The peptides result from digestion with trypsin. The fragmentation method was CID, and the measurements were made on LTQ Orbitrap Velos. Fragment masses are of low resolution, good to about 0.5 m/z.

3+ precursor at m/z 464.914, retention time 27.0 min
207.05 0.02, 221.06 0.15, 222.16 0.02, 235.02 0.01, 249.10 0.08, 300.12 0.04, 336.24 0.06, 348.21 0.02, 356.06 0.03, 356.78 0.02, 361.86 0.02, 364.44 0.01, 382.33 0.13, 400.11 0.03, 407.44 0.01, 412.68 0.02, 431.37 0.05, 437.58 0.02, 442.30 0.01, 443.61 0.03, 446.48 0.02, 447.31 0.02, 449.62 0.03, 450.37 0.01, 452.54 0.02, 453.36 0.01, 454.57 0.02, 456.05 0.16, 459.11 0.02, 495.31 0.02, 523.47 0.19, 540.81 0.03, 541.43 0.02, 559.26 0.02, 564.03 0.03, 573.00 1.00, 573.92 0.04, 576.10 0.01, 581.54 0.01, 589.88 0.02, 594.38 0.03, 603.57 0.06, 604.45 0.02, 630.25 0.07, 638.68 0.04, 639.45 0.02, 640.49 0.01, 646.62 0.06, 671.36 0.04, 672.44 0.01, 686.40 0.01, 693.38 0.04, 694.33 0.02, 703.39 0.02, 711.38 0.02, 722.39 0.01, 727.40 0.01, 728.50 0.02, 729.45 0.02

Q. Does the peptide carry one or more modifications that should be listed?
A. Yes, the peptide carries oxidation on M4.

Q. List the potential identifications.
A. TFVM[Oxidation]VKPDGVQR, 0.99

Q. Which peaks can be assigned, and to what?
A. 221.06 [a2+], 249.10 [b2+], 336.24 [y6++], 382.33 [y10+++], 523.47 [y9++], 573.00 [y10++], 594.38 [b5+], 646.62 [y11++], 671.36 [y6+], 672.44 [y6+ 13C]